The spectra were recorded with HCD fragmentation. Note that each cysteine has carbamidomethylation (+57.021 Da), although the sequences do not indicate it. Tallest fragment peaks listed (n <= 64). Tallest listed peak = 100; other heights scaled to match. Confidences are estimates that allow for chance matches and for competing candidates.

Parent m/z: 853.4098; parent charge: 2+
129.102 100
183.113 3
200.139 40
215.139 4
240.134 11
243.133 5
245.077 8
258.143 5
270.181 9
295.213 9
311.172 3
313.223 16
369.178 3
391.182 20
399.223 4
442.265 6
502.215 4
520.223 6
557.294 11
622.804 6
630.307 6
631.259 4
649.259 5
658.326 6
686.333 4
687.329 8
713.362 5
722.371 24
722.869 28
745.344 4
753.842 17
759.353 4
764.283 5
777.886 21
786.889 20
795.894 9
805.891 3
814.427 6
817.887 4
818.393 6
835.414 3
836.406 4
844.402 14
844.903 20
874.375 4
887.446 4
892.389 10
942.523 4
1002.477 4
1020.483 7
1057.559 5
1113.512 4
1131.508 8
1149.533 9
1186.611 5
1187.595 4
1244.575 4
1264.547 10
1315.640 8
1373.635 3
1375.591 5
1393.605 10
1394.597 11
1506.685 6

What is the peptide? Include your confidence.
AKIEDEKKDEEKED
Assignment confidence: 99%
Close rivals: none in contention

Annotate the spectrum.
b2-NH3 183.113
b2 200.139
internal IE-CO 215.139
internal EK-H2O 240.134
internal IE 243.133
y2-H2O 245.077
internal EK 258.143
b3-H2O 295.213
b3 313.223
y3 391.182
b4 442.265
y4-H2O 502.215
y4 520.223
b5 557.294
y5-H2O 631.259
y5 649.259
b11^2 658.326
b6 686.333
b12-H2O^2 713.362
b12^2 722.371
b12^2 M+1 722.869
y12^2 753.842
y6 764.283
b13-H2O^2 777.886
b13^2 786.889
b7 814.427
y13^2 817.887
y13^2 M+1 818.393
precursor-H2O^2 844.402
precursor-NH3^2 844.903
y7-H2O 874.375
y7 892.389
b8 942.523
y8-H2O 1002.477
y8 1020.483
b9 1057.559
y9-H2O 1131.508
y9 1149.533
b10 1186.611
y10 1264.547
b11 1315.640
y11-H2O 1375.591
y11 1393.605
y11 M+1 1394.597
y12 1506.685

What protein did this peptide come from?
Nucleosome assembly protein 1-like 1 (NAP1L1, P55209), residues 150 to 163.

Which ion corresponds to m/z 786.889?
That's b13^2 at m/z 786.889, in other words the first 13 residues (AKIEDEKKDEEKE), charge 2+.

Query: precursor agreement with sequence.
The calculated m/z equals 853.4100; accordingly, the error equals -0.2 ppm.